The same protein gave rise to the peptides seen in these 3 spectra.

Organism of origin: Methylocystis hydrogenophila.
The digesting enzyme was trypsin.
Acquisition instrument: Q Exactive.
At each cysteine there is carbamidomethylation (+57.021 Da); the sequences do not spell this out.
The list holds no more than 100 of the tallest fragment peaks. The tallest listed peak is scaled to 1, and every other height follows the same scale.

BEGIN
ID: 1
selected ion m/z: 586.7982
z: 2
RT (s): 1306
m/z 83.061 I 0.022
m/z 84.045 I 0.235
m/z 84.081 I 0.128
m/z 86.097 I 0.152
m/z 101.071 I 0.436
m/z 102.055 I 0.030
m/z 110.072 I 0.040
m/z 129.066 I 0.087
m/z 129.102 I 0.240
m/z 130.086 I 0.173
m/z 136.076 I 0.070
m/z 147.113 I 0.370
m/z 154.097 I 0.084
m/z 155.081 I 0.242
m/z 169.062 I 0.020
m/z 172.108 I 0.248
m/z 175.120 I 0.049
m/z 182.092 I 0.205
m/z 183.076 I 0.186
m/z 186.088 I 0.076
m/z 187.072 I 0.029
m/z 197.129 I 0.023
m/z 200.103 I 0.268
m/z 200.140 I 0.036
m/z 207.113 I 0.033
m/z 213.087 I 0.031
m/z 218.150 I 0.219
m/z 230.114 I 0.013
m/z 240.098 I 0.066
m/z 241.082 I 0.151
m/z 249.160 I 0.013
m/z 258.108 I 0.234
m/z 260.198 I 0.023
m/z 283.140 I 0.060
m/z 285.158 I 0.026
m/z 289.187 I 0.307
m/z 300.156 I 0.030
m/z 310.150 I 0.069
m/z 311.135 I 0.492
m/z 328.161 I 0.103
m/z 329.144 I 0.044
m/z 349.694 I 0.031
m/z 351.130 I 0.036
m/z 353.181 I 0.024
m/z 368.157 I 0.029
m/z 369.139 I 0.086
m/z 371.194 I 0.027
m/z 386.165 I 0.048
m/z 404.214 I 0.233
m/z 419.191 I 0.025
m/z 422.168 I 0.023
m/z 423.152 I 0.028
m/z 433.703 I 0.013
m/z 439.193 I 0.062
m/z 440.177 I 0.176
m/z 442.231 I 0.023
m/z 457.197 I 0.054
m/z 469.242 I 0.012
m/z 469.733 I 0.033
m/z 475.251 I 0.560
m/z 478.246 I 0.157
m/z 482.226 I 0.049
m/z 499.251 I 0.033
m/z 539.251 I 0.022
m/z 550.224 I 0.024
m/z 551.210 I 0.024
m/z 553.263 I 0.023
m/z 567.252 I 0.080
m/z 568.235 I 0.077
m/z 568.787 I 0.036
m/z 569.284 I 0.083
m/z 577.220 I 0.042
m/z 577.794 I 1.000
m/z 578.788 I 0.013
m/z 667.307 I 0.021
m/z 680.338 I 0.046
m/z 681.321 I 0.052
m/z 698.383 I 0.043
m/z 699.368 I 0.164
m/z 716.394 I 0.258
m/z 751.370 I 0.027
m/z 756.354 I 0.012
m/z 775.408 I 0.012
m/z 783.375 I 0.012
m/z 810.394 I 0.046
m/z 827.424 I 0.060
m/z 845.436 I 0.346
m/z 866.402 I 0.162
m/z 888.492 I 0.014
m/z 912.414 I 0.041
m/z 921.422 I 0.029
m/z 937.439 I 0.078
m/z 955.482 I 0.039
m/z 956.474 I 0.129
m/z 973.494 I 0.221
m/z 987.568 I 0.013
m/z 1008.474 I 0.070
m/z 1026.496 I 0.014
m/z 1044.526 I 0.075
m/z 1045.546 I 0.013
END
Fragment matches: 577.794 = prec-H2O²⁺, 475.251 = y5, 311.135 = b3-NH3, 101.071 = a1, 147.113 = y1, 845.436 = y8, 289.187 = y3, 200.103 = b2, 716.394 = y7, 172.108 = a2, 129.102 = y1-H2O, 84.045 = immonium E-H2O, 258.108 = internal QE, 404.214 = y4, 973.494 = y9, 218.150 = y2, 182.092 = b2-H2O, 183.076 = b2-NH3, 440.177 = b4-NH3, 130.086 = y1-NH3, 699.368 = y7-NH3, 866.402 = b8-H2O, 478.246 = y9-H2O²⁺, 86.097 = immonium L/I, 956.474 = y9-NH3, 84.081 = immonium K-NH3, 328.161 = b3, 567.252 = b5-H2O, 937.439 = b9-H2O, 568.235 = b5-NH3, 1044.526 = y10, 1008.474 = b10-H2O, 310.150 = b3-H2O, 240.098 = internal QE-H2O, 439.193 = b4-H2O, 827.424 = y8-H2O, 681.321 = b6-NH3, 386.165 = internal QEQ, 680.338 = b6-H2O, 329.144 = internal AQE, 698.383 = y7-H2O, 955.482 = y9-H2O, 200.140 = y2-H2O, 499.251 = internal QEQI, 349.694 = y7-H2O²⁺, 300.156 = internal IAD, 102.055 = immonium E, 187.072 = internal AD, 368.157 = internal QEQ-H2O, 751.370 = b7-H2O, 371.194 = internal EQI, 353.181 = internal EQI-H2O, 442.231 = internal EQIA, 230.114 = internal QE-CO
Top candidate: QAQEQIADAAK
Est. probability: 99%

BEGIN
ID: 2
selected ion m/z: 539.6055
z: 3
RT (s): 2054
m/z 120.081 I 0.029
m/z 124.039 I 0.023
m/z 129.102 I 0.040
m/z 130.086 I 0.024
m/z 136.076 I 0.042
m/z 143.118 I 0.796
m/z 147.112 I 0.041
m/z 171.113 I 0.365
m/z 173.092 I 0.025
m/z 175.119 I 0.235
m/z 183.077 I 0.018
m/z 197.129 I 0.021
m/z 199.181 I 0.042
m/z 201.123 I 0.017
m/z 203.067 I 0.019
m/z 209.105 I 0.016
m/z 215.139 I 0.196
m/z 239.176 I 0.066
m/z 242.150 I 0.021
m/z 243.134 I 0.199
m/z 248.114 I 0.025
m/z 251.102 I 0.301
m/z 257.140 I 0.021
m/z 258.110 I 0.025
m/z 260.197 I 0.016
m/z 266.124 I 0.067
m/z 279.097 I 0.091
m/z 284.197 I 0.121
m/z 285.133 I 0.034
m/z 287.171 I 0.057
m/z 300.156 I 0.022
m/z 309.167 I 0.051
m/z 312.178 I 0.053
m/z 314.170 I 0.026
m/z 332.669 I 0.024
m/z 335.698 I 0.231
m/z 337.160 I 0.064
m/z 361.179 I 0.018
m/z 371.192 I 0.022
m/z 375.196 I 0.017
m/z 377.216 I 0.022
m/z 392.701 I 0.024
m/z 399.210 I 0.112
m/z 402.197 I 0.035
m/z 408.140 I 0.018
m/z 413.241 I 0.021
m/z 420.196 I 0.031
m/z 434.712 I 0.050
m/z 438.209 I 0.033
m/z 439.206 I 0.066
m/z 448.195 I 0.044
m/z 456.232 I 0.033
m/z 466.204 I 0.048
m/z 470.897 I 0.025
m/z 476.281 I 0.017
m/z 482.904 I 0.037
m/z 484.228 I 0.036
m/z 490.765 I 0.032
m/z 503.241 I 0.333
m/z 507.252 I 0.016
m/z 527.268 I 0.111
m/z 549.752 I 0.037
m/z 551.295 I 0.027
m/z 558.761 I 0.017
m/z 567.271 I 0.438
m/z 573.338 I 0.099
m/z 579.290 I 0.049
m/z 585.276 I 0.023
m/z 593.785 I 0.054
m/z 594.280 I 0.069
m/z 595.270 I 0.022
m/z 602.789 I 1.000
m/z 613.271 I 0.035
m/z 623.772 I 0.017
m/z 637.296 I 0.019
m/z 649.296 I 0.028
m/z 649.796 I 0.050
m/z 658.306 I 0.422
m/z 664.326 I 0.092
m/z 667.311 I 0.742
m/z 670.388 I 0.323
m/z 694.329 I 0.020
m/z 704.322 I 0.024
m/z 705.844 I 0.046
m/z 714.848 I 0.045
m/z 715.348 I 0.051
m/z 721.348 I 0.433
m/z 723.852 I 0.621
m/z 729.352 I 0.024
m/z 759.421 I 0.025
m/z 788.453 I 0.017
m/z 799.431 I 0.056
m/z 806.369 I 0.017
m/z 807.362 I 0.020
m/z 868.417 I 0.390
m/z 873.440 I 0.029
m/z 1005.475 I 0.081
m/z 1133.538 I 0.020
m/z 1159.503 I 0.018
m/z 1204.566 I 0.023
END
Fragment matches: 602.789 = y11²⁺, 143.118 = a2, 667.311 = y12²⁺, 723.852 = y13²⁺, 567.271 = y10²⁺, 721.348 = y6, 658.306 = y12-H2O²⁺, 868.417 = y7, 171.113 = b2, 503.241 = y8²⁺, 175.119 = y1, 243.134 = internal LE, 215.139 = internal LE-CO, 284.197 = b3, 399.210 = y3, 527.268 = y4, 664.326 = y5, 1005.475 = y8, 594.280 = y11-NH3²⁺, 266.124 = internal HQ, 337.160 = internal AGAH, 593.785 = y11-H2O²⁺, 312.178 = y2, 715.348 = y13-H2O²⁺ 13C, 434.712 = y7²⁺, 714.848 = y13-H2O²⁺, 482.904 = y13³⁺, 285.133 = internal HF, 120.081 = immonium F, 314.170 = internal LEA, 258.110 = internal EAG, 332.669 = y5²⁺, 704.322 = y6-NH3, 1204.566 = y11, 371.192 = internal LEAG, 413.241 = b4, 257.140 = internal HF-CO, 1133.538 = y10, 361.179 = y6²⁺, 558.761 = y10-NH3²⁺, 375.196 = b8²⁺, 209.105 = internal AH
Top candidate: GLLEAGAHFGHQSHR
Est. probability: 99%
Likely also present: DYEPPVTTR [z=2] - 279.097 = b2, 377.216 = y3, 408.140 = b3, 476.281 = y4, 573.338 = y5, 670.388 = y6, 799.431 = y7

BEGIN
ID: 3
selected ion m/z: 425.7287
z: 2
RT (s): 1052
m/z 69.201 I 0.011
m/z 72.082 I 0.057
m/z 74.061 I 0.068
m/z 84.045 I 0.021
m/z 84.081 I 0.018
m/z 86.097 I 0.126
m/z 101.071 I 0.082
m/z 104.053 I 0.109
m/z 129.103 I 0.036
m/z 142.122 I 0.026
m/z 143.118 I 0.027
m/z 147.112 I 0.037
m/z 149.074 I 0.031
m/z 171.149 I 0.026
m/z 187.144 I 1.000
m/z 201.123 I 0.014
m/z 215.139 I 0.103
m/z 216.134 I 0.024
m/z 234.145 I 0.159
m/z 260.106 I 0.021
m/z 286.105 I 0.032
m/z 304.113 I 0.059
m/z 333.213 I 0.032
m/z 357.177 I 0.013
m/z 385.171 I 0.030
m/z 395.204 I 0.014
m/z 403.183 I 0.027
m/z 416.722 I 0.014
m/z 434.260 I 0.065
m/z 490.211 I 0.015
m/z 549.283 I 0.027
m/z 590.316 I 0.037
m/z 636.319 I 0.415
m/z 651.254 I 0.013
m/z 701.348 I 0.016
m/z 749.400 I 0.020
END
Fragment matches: 187.144 = a2, 636.319 = y6, 234.145 = y2, 86.097 = immonium L/I, 215.139 = b2, 74.061 = a1, 434.260 = y4, 304.113 = internal SDT, 72.082 = immonium V, 147.112 = y1, 129.103 = y1-H2O, 333.213 = y3, 286.105 = internal SDT-H2O, 549.283 = y5, 403.183 = internal SDTV, 216.134 = y2-H2O, 749.400 = y7, 84.081 = immonium K-NH3, 416.722 = prec-H2O²⁺, 201.123 = internal IS
Top candidate: TISDTVSK
Est. probability: 99%

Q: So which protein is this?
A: Small ribosomal subunit protein uS2 (rpsB, A0A3G8M3G0, Methylocystis rosea).

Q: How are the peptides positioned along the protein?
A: GLLEAGAHFGHQSHR (10-24), TISDTVSK (58-65), QAQEQIADAAK (77-87).

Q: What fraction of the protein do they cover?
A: 34 of its 350 residues (10%).